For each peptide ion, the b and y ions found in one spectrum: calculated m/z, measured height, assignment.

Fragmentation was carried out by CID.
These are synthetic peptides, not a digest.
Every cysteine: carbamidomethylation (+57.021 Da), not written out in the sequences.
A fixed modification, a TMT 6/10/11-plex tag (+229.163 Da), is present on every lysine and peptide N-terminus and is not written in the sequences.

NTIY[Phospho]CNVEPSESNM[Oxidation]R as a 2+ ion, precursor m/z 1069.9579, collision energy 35
344.213	5 b1
445.261	7 b2
523.229	9 y4
558.345	11 b3
652.272	3 y5
739.304	2 y6
801.375	9 b4
836.357	91 y7
898.355	1 y14++
961.405	5 b5
965.399	22 y8
1075.448	5 b6
1174.516	28 b7
1178.511	5 y10
1303.559	100 b8
1338.541	6 y11
1400.612	1 b9
1581.571	9 y12
1616.687	9 b11
1694.655	4 y13
1795.703	4 y14
1817.761	2 b13
1964.797	2 b14

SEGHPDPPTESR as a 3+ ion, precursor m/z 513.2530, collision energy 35
262.151	10 y2
295.151	2 y5++
320.666	17 b4++
343.677	42 y6++
426.706	100 b6++
446.245	17 b2
449.717	18 y8++
475.232	2 b7++
492.241	12 y4
503.266	8 b3
546.757	16 y10++
589.294	5 y5
638.804	24 b10++
640.325	36 b4
686.347	79 y6
801.374	1 y7
852.405	8 b6
898.427	6 y8

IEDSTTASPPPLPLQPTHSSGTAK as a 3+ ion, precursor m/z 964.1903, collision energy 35
343.254	7 b1
376.276	29 y1
447.313	7 y2
458.756	4 y7++
472.297	4 b2
548.361	11 y3
557.806	11 y9++
587.324	20 b3
605.382	9 y4
621.836	4 y10++
674.356	11 b4
678.378	2 y11++
692.414	20 y5
726.904	44 y12++
775.404	11 b5
779.446	20 y6
783.446	7 y13++
831.972	16 y14++
876.451	18 b6
880.499	29 y15++
916.505	13 y7
929.025	100 y16++
947.488	29 b7
972.541	7 y17++
1008.060	7 y18++
1017.553	22 y8
1034.520	71 b8
1056.562	4 b18++
1058.584	7 y19++
1100.078	7 b19++
1114.605	58 y9
1131.573	7 b9
1143.594	7 b20++
1152.624	16 y21++
1210.137	9 y22++
1222.629	2 b22++
1228.626	4 b10
1242.664	4 y10
1258.147	13 b23++
1274.658	7 y23++
1325.679	4 b11
1355.748	4 y11
1438.763	16 b12
1452.801	16 y12
1565.885	2 y13
1662.938	2 y14
1776.958	4 b15

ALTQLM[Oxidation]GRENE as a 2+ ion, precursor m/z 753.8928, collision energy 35
301.207	13 b1
302.638	1 y5++
376.156	3 y6++
391.146	1 y3
414.291	15 b2
432.698	36 y7++
515.339	9 b3
547.247	5 y4
558.823	9 b8++
603.793	2 y10++
604.269	12 y5
623.345	17 b9++
643.398	20 b4
680.366	100 b10++
756.482	9 b5
864.388	6 y7
903.517	12 b6
960.539	7 b7
992.447	6 y8
1093.494	10 y9
1116.640	6 b8
1206.578	6 y10

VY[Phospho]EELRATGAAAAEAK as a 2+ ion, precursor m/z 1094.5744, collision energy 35
329.239	2 b1
376.276	33 y1
447.313	77 y2
459.266	12 y8++
509.790	2 y9++
545.309	1 y10++
572.268	16 b2
576.355	37 y3
623.359	2 y11++
636.315	6 b8++
647.393	47 y4
664.826	3 b9++
679.901	9 y12++
700.345	28 b10++
701.311	25 b3
718.430	50 y5
735.863	21 b11++
744.423	5 y13++
771.382	20 b12++
789.467	38 y6
806.900	12 b13++
808.944	7 y14++
830.353	53 b4
860.504	37 y7
871.422	24 b14++
906.940	17 b15++
917.525	100 y8
930.459	26 y15++
943.438	30 b5
1018.573	81 y9
1099.539	5 b6
1170.576	29 b7
1245.711	27 y11
1271.623	10 b8
1328.645	11 b9
1358.795	65 y12
1399.682	34 b10
1470.719	33 b11
1487.838	19 y13
1541.756	50 b12
1612.793	22 b13
1616.880	3 y14
1741.836	65 b14
1812.873	43 b15
1859.910	8 y15